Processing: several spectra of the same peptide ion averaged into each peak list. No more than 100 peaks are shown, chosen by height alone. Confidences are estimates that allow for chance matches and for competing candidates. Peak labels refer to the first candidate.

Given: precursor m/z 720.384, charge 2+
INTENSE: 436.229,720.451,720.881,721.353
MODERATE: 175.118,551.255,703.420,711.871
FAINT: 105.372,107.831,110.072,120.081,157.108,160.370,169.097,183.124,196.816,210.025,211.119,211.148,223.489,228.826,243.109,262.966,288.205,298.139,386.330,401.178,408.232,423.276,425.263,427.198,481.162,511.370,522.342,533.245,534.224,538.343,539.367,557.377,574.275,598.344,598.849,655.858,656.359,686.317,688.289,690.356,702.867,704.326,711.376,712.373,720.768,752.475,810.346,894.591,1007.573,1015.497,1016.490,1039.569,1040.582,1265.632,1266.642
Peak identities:
y1: 175.118
y2: 288.205
y3: 425.263
y4: 538.343
y6: 752.475
y9: 1039.569
y10²⁺: 598.344
y11²⁺: 655.858
b3: 401.178
b6: 688.289
b9: 1015.497
b11: 1265.632
y1-H2O: 157.108
y3-NH3: 408.232
prec-H2O²⁺: 711.376
prec-NH3²⁺: 711.871
H immonium: 110.072
y10²⁺+i: 598.849
y11²⁺+i: 656.359
prec-NH3²⁺+i: 712.373
b9+i: 1016.490
y9+i: 1040.582
b11+i: 1266.642
Call: EDRGTEITLHLR
Confidence: confident
Chemical formula: C60H102N20O21 | Calculated monoisotopic mass: 1438.7528 Da | Explained intensity: 15% | Backbone bonds with an ion: 8 of 11 | Source protein: Chaperone protein HtpG (htpG, P0A6Z3) | Organism: Escherichia coli | Order taken from the database: G4-E6, I7-T8

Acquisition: Sample source (organism): Escherichia coli. Fragmentation mode: HCD.